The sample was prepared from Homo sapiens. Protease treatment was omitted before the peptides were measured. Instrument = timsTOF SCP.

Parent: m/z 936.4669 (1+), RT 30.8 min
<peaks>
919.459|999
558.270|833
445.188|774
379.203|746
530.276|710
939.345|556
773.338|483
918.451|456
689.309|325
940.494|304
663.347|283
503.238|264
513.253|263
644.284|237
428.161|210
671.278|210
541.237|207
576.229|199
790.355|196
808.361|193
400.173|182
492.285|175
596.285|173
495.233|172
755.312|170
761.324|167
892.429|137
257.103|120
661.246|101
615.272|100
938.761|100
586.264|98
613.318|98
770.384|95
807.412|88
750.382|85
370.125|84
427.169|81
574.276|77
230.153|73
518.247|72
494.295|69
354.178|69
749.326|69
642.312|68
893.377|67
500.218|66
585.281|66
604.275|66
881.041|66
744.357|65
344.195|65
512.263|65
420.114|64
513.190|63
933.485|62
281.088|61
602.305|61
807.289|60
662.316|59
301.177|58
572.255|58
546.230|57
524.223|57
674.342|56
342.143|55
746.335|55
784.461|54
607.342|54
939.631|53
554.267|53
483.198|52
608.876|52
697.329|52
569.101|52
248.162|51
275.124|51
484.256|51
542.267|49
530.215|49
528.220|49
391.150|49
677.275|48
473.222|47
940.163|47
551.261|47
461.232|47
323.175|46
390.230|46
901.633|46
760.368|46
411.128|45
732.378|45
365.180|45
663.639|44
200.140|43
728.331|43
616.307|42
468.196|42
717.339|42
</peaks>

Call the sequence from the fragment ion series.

In neutral form, the 1+ precursor at m/z 936.4669 has a mass of 935.460 Da.

y ladder from the C-terminus, baseline water + proton = 19.018:
y2 248.162: +229.144 = possibly K + T (order not shown)
y3 379.203: +131.041 = M
y4 492.285: +113.082 = L/I
y6 663.347: +171.062 = possibly G + N (order not shown)
y7 750.382: +87.035 = S
Intact peptide (MH+) less the final y ion: 186.08 = W

For the b series, read from the N-terminus and start from a proton (1.007):
b? 445.188: +444.181 = a stretch that the mass alone does not identify
b? 558.270: +113.082 = L/I
b? 689.309: +131.039 = M
b? 790.355: +101.046 = T
(MH+ - H2O) less the final b ion: 128.10 = K

Result: WS<171.062>LMTK, incomplete where a mass is shown. L = Leu or Ile.

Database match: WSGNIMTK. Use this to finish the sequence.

171.062 Da is GN, whose residues add up to 171.064.
Whole peptide: calculated 935.453 Da, measured 935.460.

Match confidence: very high, 99%
Ion assignments:
230.153 y2-H2O
248.162 y2
379.203 y3
427.169 b4-H2O
428.161 b4-NH3
445.188 b4
492.285 y4
530.276 a5
541.237 b5-NH3
558.270 b5
663.347 y6
689.309 b6
732.378 y7-H2O
750.382 y7
773.338 b7-NH3
790.355 b7
918.451 precursor-H2O